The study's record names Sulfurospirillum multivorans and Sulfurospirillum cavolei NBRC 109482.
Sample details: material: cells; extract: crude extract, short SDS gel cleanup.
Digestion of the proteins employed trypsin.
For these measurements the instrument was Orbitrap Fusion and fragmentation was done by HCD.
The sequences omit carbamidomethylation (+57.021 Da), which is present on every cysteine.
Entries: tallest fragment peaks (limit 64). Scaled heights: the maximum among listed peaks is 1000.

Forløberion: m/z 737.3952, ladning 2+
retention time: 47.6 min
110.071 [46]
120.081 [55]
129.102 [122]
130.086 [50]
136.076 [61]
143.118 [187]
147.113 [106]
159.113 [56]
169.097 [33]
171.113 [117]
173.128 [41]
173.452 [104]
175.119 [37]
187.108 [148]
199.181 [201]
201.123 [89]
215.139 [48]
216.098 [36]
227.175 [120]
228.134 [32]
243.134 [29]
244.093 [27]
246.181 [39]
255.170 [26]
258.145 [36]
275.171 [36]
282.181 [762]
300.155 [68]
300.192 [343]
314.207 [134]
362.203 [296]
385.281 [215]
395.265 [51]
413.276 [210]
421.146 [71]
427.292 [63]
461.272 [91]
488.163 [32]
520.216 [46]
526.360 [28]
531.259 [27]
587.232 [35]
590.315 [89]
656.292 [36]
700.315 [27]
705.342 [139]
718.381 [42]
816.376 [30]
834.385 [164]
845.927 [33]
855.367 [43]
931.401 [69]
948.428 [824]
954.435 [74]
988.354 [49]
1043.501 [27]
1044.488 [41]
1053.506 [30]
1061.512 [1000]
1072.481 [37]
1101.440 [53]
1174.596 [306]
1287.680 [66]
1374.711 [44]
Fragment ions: {"y(1)": 147.113, "y(2)": 275.171, "y(3)": 362.203, "y(4)": 461.272, "y(5)": 590.315, "y(6)": 705.342, "y(7)": 834.385, "y(8)": 948.428, "y(9)": 1061.512, "y(9)²⁺": 531.259, "y(10)": 1174.596, "y(11)": 1287.680, "y(12)": 1374.711, "b(2)": 187.108, "b(3)": 300.192, "b(4)": 413.276, "b(5)": 526.360, "y(1)-H2O": 129.102, "y(1)-NH3": 130.086, "y(2)-NH3": 258.145, "y(7)-H2O": 816.376, "y(8)-NH3": 931.401, "y(9)-H2O": 1043.501, "y(9)-NH3": 1044.488, "b(2)-H2O": 169.097, "b(3)-H2O": 282.181, "b(4)-H2O": 395.265, "a(2)": 159.113, "a(4)": 385.281, "internal-SL-CO": 173.128, "internal-LI-CO": 199.181, "internal-SL": 201.123, "internal-SQ": 216.098, "internal-LI": 227.175, "internal-IN": 228.134, "internal-NE": 244.093, "internal-SLI": 314.207, "internal-SLII": 427.292, "internal-NEDE": 488.163}
Best match: VSLIINEDEVSQK (confident)
Modified residues: none
Elemental formula: C63H108N16O24
Theoretical neutral mass: 1472.7722 Da
Precursor mass error: +2.4 ppm
Share of listed intensity explained: 82%
Protein match: CRISPR-associated endoribonuclease Cas6 (SMUL_1140, A0AA86AKS9)
Measured neutral mass: 1472.776 Da